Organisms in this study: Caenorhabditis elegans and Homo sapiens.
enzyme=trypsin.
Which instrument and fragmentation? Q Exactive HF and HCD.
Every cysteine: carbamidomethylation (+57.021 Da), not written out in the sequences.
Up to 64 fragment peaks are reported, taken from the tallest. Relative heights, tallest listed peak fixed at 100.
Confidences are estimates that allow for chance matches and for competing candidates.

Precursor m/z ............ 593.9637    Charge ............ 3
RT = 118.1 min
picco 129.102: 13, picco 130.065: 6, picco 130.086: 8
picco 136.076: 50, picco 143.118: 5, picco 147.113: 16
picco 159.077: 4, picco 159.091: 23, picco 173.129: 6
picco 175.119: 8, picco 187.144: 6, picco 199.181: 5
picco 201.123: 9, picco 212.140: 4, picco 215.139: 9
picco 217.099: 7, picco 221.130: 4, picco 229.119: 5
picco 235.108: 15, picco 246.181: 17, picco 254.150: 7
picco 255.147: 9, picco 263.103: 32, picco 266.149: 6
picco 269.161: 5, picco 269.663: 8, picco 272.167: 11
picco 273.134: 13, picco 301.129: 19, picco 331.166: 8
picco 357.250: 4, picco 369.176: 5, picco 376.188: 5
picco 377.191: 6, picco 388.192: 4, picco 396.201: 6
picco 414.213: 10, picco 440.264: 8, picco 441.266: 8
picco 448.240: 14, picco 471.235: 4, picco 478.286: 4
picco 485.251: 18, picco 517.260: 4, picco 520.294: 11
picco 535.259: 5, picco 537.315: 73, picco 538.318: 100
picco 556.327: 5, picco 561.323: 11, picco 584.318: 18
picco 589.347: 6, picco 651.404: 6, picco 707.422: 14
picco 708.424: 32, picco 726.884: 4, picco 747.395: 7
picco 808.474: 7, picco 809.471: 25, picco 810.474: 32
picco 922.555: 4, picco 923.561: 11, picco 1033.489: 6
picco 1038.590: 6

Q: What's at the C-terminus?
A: Lysine, K.

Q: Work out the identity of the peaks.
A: y(1)-18 (129.102), y(1)-17 (130.086), Y immonium (136.076), y(1) (147.113), W immonium (159.091), y(2) (246.181), a(2) (273.134), b(2) (301.129), b(3)-18 (396.201), b(3) (414.213), y(4) (448.240), b(4) (485.251), a(5) (556.327), y(5) (561.323), b(5) (584.318)

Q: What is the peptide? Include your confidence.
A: HYIAVYGDNWISDVK (confidence 0.99)

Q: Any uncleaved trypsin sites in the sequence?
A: No missed cleavages.

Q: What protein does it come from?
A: J domain-containing protein (dnj-16, C1P627, Caenorhabditis elegans), residues 280 to 294.

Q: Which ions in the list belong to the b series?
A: b2, b3, b4 and b5.

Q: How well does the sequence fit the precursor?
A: Using the theoretical m/z of 593.9615, one obtains an error of +3.6 ppm.